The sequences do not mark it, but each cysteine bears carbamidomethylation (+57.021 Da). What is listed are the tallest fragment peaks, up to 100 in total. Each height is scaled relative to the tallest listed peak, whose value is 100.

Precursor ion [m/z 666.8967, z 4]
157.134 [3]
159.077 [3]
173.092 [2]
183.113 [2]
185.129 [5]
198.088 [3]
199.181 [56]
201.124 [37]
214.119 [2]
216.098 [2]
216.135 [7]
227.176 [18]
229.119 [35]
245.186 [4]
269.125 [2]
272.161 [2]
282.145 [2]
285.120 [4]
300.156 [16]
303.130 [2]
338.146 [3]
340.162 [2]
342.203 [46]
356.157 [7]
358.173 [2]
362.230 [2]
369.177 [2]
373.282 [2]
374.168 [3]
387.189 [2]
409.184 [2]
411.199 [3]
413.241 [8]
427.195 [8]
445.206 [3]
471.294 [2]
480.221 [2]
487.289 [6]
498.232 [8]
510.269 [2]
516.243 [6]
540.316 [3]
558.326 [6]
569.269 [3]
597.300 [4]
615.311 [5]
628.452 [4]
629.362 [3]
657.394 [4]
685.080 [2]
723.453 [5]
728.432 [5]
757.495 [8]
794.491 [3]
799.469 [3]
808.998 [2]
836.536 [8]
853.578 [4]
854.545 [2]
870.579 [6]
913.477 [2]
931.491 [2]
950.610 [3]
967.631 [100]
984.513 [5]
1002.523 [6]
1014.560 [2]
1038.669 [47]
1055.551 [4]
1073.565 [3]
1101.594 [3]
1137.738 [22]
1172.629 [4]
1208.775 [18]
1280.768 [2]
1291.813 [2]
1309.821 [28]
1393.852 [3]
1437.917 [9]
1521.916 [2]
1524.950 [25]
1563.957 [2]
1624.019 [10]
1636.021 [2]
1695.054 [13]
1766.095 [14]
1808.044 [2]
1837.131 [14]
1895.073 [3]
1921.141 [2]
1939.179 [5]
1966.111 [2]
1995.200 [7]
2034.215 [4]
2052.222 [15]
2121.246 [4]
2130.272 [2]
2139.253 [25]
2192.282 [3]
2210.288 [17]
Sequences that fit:
* LIDLASGGTAAAVSKTAVAPIERVKLL | 0.99
Monoisotopic mass: 2663.5586 Da
Precursor error: -0.3 ppm
Explained intensity: 78%
Bond coverage: 22 of 26
Measured neutral mass: 2663.558 Da
Peak identities: 967.63 = y8+, 199.18 = a2+, 1038.67 = y9+, 342.20 = b3+, 201.12 = internal-ID-CO, 229.12 = internal-ID, 1309.82 = y12+, 1524.95 = y14+, 2139.25 = y22+, 1137.74 = y10+, 227.18 = b2+, 1208.78 = y11+, 2210.29 = y23+, 300.16 = internal-DLA, 2052.22 = y21+, 1837.13 = y18+, 1766.10 = y17+, 1695.05 = y16+, 1624.02 = y15+, 1437.92 = y13+, 757.50 = y6+, 413.24 = internal-IDLA, 216.14 = internal-SK, 1995.20 = y20+, 870.58 = y7+, 723.45 = internal-PIERVK, 185.13 = internal-LA, 245.19 = y2+, 628.45 = y5+, 2121.25 = y22-H2O+, 2034.22 = y21-H2O+, 198.09 = internal-ASG-H2O, 157.13 = internal-LA-CO, 159.08 = internal-AS, 2192.28 = y23-H2O+, 950.61 = y8-NH3+, 272.16 = internal-LAS, 373.28 = y3+, 387.19 = internal-DLAS, 216.10 = internal-ASG, 173.09 = internal-TA, 303.13 = internal-SGGT, 214.12 = internal-AAA, 1291.81 = y12-H2O+, 1921.14 = y19-NH3+

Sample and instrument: Taxon: Caenorhabditis elegans. Experimental condition: strain: syp-4::ha(ie29); gfp::cosa-1(meIs8); genotype: HA-tagged SYP-4, GFP-tagged COSA-1; material: meiotic nuclei from germline; time: young adult (48 hours after L1); medium: peptone-enriched nematode growth medium with E. coli OP50; treatment: bait: anti-HA antibody (SYP-4::HA); extract: anti-HA immunoprecipitation, in-gel digestion. Digest: chymotrypsin.